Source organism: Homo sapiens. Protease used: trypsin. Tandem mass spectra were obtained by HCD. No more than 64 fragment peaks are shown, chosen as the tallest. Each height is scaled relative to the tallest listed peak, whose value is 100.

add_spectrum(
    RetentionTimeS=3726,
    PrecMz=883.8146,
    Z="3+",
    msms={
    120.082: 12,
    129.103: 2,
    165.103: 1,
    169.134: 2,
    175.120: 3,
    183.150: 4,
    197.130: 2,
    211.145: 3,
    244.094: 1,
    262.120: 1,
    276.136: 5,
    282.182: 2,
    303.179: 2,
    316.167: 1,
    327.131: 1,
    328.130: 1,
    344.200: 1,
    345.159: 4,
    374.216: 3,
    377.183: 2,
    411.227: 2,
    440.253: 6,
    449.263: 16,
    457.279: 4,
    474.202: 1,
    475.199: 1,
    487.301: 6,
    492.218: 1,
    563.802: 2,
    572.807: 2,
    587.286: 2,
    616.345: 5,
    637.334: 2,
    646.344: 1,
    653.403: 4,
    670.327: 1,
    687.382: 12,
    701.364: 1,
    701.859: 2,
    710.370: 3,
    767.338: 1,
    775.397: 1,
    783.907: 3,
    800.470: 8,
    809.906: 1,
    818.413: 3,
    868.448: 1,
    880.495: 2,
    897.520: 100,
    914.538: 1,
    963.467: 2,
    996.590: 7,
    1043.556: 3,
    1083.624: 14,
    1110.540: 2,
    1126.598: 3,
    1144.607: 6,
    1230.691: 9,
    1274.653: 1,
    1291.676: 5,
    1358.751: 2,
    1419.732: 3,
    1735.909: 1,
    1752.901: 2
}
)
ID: KTLNPVFNETFQFSVPLAELAQR (99%)
Modifications: none
Formula: C122H189N31O35
Monoisotopic mass: 2648.3962 Da
Precursor mass error: +9.7 ppm
Cleavages seen: 17 of 22
Taxon: Homo sapiens
Observed mass: 2648.422 Da
Assigned peaks: 175.12 = y1; 303.18 = y2; 374.22 = y3; 487.30 = y4; 616.35 = y5; 687.38 = y6; 897.52 = y8; 449.26 = y8^2; 996.59 = y9; 1083.62 = y10; 1230.69 = y11; 1358.75 = y12; 1735.91 = y15; 457.28 = b4; 653.40 = b6; 800.47 = b7; 1043.56 = b9; 1144.61 = b10; 572.81 = b10^2; 1291.68 = b11; 646.34 = b11^2; 1419.73 = b12; 710.37 = b12^2; 783.91 = b13^2; 1752.90 = b15; 880.50 = y8-17; 440.25 = b4-17; 1126.60 = b10-18; 563.80 = b10-18^2; 1274.65 = b11-17; 637.33 = b11-18^2; 701.36 = b12-18^2; 701.86 = b12-17^2; 775.40 = b13-17^2; 818.41 = b14-18^2; 169.13 = PV-28 internal; 183.15 = PL-28 internal; 197.13 = PV internal; 211.15 = PL internal; 244.09 = NE internal; 262.12 = FN internal; 276.14 = FQ internal; 282.18 = PLA internal; 344.20 = PVF internal; 377.18 = TFQ internal; 411.23 = PLAE internal; 587.29 = PVFNE internal; 120.08 = immonium F